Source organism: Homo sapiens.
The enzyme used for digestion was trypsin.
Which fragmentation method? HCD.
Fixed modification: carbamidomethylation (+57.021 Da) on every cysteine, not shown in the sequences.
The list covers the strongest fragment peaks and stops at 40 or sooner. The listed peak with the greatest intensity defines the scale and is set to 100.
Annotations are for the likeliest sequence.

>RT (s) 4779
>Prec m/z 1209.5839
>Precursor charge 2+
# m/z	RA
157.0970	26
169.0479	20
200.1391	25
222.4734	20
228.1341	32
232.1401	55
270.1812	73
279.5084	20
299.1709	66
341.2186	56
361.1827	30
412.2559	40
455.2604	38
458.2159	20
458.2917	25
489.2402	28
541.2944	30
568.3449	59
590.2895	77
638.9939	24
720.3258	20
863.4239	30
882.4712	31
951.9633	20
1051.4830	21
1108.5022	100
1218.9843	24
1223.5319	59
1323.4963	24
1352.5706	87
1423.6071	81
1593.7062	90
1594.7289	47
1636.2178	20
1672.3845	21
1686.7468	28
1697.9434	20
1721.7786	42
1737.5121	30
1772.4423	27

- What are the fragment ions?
  232.1401 y2 +GR | 361.1827 y3 +E | 489.2402 y4 +Q | 590.2895 y5 +T | 863.4239 y8 +SSV | 1051.4830 y10 +GM | 1108.5022 y11 +G | 1223.5319 y12 +D | 1352.5706 y13 +E | 1423.6071 y14 +A | 1593.7062 y16 +GL | 1721.7786 y17 +Q | 157.0970 b1 +[Carbamyl]-I | 270.1812 b2 +L | 341.2186 b3 +A | 455.2604 b4 +N | 568.3449 b5 +L | 882.4712 b8 +EQG | 200.1391 internal NL-CO | 228.1341 internal NL | 299.1709 internal LAN | 412.2559 internal LANL

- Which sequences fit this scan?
  [Carbamyl]-ILANLEQGLAEDGGMSSVTQEGR, probability 99%

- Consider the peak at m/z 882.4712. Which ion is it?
  At m/z 882.4712: b8, corresponding to the first 8 residues (ILANLEQG), charge 1+.

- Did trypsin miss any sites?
  No missed sites.

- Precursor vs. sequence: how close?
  +1.6 ppm, based on a calculated m/z of 1209.5819.

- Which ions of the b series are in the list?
  b1, b2, b3, b4, b5 and b8.